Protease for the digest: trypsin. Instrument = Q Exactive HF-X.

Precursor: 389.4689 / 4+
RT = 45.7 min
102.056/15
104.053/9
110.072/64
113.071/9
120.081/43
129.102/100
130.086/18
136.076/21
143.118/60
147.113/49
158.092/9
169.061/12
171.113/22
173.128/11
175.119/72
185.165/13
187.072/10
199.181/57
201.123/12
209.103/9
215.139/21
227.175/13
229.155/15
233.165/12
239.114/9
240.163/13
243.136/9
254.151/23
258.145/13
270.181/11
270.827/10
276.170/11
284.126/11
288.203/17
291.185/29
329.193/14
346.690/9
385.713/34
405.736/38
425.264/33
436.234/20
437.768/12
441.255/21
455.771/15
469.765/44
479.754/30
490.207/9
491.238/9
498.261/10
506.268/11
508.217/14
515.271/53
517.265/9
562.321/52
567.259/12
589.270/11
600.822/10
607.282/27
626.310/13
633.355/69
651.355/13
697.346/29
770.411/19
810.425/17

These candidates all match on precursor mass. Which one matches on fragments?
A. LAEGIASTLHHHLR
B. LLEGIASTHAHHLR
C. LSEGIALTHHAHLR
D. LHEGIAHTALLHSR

LLEGIASTHAHHLR (B). b and y ions that find a matching peak: 4 for A, 11 for B, 8 for C and 1 for D.

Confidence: firm, 99%
Explained peaks: Imm-E = 102.056; Imm-H = 110.072; y1-NH3 = 158.092; y1 = 175.119; a2 = 199.181; b2 = 227.175; y2 = 288.203; y6 2+ = 385.713; y3 = 425.264; y7 2+ = 436.234; y8 2+ = 479.754; y9-H2O 2+ = 506.268; y9 2+ = 515.271; y4 = 562.321; y5 = 633.355; y6 = 770.411